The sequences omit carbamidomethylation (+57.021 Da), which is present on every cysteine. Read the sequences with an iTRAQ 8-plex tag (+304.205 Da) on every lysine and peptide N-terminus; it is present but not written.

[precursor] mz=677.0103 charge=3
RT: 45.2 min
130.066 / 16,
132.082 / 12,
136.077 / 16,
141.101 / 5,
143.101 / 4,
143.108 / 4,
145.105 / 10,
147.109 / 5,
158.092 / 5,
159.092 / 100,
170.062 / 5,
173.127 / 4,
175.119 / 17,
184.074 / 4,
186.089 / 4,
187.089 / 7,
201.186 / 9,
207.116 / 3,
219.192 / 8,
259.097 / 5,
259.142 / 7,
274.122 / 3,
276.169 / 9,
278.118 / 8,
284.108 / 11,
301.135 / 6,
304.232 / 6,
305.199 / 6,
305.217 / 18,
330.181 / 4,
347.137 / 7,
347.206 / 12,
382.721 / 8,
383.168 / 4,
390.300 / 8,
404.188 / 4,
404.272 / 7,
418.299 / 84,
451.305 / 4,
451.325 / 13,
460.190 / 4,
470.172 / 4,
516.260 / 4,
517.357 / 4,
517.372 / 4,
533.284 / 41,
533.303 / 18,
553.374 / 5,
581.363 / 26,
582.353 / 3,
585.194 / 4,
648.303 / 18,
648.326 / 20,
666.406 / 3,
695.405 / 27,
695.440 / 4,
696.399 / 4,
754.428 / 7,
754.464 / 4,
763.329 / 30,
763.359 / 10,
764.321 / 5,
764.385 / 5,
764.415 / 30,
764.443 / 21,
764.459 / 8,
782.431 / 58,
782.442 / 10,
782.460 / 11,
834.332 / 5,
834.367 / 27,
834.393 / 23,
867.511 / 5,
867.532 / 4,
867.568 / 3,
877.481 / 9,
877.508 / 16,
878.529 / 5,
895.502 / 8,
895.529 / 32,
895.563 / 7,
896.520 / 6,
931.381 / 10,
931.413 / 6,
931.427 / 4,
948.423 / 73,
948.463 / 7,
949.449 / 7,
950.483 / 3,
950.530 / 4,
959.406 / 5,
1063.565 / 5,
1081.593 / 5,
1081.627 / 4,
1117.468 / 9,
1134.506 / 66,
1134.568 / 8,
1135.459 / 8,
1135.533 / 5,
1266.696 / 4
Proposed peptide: IYNSLWNADDWATR
Confidence in the match: 0.99
Other possibilities: none
Formula: C85[13C]7H133N24[15N]O27
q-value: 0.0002
Stretches of unproven order: none
Annotation: 175.119 [y1] | 276.169 [y2] | 347.206 [y3] | 533.284 [y4] | 648.303 [y5] | 763.329 [y6] | 834.367 [y7] | 948.423 [y8] | 1134.506 [y9] | 418.299 [b1] | 581.363 [b2] | 695.405 [b3] | 782.431 [b4] | 895.529 [b5] | 1081.593 [b6] | 1266.696 [b8] | 158.092 [y1-NH3] | 259.142 [y2-NH3] | 330.181 [y3-NH3] | 516.260 [y4-NH3] | 931.381 [y8-NH3] | 1117.468 [y9-NH3] | 764.415 [b4-H2O] | 877.508 [b5-H2O] | 390.300 [a1] | 553.374 [a2] | 867.532 [a5] | 186.089 [int NA] | 136.077 [Y immonium] | 159.092 [W immonium]

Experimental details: Organism of origin: Arachis hypogaea. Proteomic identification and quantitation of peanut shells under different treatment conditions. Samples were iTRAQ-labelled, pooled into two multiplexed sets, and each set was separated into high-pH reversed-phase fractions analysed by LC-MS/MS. The sample: run type: fraction series; material: shell; extract: high-pH reversed-phase peptide fraction; itraq channels: mixed treatment conditions. Proteins were proteolysed with trypsin. Recorded on TripleTOF 5600.